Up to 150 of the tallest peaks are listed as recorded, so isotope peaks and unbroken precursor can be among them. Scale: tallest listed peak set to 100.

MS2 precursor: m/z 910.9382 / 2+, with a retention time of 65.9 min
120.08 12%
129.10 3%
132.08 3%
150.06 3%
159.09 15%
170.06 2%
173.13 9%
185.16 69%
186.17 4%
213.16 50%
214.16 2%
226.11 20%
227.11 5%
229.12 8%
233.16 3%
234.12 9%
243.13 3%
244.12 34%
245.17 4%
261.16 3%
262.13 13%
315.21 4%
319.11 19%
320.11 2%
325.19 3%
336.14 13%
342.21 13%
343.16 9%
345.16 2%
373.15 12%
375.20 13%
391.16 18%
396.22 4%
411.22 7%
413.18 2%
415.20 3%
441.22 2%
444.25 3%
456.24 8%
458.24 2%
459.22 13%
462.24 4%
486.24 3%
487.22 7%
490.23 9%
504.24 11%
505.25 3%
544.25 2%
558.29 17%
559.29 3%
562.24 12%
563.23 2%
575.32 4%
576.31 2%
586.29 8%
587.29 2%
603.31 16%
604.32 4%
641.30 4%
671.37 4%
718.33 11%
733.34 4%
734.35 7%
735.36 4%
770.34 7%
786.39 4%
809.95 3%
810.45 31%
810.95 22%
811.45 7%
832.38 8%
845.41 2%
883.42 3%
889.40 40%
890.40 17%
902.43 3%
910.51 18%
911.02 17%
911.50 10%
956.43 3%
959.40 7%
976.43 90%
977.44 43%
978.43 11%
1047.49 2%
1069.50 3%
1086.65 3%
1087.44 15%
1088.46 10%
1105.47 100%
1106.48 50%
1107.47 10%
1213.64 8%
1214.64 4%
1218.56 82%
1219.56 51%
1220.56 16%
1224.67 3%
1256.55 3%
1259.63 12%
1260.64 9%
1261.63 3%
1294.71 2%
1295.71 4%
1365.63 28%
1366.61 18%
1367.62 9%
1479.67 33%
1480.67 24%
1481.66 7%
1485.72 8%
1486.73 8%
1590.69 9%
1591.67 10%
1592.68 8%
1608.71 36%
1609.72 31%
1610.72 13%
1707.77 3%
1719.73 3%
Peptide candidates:
  IVENFLESGNRPEWM, 99%
Elemental formula: C81H121N21O25S | Calculated mass: 1819.8563 Da | Precursor mass error: +3.0 ppm | Matched intensity: 71% | From protein: DNA-directed RNA polymerase subunit beta' (rpoC, Q57CP9) | Measured neutral mass: 1819.862 Da | Specificity: one end was not made by the enzyme | Residues the ladder does not order: P12-E13
Ion assignments:
150.06 → y1 +M
336.14 → y2 +W
562.24 → y4 +PE
718.33 → y5 +R
832.38 → y6 +N
889.40 → y7 +G
976.43 → y8 +S
1105.47 → y9 +E
1218.56 → y10 +L
1365.63 → y11 +F
1479.67 → y12 +N
1608.71 → y13 +E
1707.77 → y14 +V
213.16 → b2 +IV
342.21 → b3 +E
456.24 → b4 +N
603.31 → b5 +F
1259.63 → b11
1485.72 → b13 +PE
959.40 → y8-NH3
1088.46 → y9-NH3
1590.69 → y13-H2O
1591.67 → y13-NH3
586.29 → b5-NH3
185.16 → a2
575.32 → a5
902.43 → parent-NH3++
229.12 → int. VE
233.16 → int. FL-CO
243.13 → int. LE
261.16 → int. FL
343.16 → int. VEN
373.15 → int. ENF-H2O
375.20 → int. NFL
391.16 → int. ENF
413.18 → int. PEW
490.23 → int. VENF
504.24 → int. ENFL
120.08 → Imm-F
159.09 → Imm-W
186.17 → a2 iso1
214.16 → b2 iso1
505.25 → int. ENFL iso1
587.29 → b5-NH3 iso1
604.32 → b5 iso1
890.40 → y7 iso1
977.44 → y8 iso1
978.43 → y8 iso2
1106.48 → y9 iso1
1219.56 → y10 iso1
1220.56 → y10 iso2
1260.64 → b11 iso1
1480.67 → y12 iso1
1486.73 → b13 iso1
1592.68 → y13-NH3 iso1
1609.72 → y13 iso1
1610.72 → y13 iso2

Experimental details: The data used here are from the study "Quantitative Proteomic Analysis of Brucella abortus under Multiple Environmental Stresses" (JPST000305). This one is from Brucella abortus. Cleavage enzyme: trypsin. Spectra from Q Exactive.